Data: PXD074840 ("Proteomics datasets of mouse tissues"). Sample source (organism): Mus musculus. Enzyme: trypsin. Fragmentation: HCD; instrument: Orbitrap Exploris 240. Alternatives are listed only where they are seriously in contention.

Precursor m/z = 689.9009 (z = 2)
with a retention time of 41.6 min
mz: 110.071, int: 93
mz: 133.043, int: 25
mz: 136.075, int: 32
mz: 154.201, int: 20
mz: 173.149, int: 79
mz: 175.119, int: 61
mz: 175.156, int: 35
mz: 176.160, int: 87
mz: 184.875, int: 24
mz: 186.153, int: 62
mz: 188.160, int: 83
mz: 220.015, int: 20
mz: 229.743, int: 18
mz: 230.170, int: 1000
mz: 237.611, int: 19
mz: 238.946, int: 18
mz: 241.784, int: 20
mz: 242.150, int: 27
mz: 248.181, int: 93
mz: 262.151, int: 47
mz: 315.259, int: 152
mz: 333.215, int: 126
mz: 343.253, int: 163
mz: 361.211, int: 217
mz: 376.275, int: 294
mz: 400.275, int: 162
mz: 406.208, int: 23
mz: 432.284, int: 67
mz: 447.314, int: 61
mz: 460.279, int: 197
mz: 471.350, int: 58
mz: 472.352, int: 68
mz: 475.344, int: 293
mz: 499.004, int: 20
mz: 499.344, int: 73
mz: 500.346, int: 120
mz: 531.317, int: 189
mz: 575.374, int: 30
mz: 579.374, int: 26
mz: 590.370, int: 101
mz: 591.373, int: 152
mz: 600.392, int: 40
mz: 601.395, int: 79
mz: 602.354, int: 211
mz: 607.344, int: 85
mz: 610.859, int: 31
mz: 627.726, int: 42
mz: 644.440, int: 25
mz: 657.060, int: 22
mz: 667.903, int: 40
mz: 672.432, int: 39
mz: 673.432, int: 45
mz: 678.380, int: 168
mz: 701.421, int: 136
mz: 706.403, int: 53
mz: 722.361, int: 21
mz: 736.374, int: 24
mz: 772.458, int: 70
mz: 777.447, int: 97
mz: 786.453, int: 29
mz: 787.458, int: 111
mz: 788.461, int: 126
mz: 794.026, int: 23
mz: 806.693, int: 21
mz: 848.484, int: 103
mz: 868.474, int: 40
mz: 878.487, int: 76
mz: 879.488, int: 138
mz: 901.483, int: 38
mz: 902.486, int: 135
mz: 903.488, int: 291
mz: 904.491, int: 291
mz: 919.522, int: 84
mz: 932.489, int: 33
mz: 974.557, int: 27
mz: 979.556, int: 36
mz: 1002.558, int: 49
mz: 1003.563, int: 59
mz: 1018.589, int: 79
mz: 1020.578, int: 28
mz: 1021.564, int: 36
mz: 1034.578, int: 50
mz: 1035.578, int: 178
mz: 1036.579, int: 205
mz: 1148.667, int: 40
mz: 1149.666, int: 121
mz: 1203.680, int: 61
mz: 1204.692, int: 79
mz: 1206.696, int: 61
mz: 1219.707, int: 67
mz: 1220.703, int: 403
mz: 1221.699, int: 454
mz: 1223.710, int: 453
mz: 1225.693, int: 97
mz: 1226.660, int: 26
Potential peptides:
1) [TMT6plex]-MVAAVAC[Carbamidomethyl]AK[TMT6plex] (confidence 0.99)
Modifications: a TMT 6/10/11-plex tag on the N-terminus, carbamidomethylation on C7 and a TMT 6/10/11-plex tag on K9
Theoretical neutral mass: 1377.7878 Da
Protein's organism: Mus musculus
Assignments:
| m/z | ion |
|---|---|
| 376.275 | y1 |
| 447.314 | y2 |
| 607.344 | y3 |
| 678.380 | y4 |
| 777.447 | y5 |
| 848.484 | y6 |
| 919.522 | y7 |
| 1018.589 | y8 |
| 361.211 | b1 |
| 460.279 | b2 |
| 531.317 | b3 |
| 602.354 | b4 |
| 701.421 | b5 |
| 772.458 | b6 |
| 932.489 | b7 |
| 333.215 | a1 |
| 432.284 | a2 |
| 904.491 | a7 |
| 242.150 | int. VAA |
| 133.043 | C(cam) immonium |
| 230.170 | cleaved tag |
Probable co-eluting peptide: [TMT6plex]-LGVTADDVK[TMT6plex] [z=2] - b2 400.275, y2 475.344, b3 499.344, y3 590.370, b4 600.392, b6 786.453, b7 901.483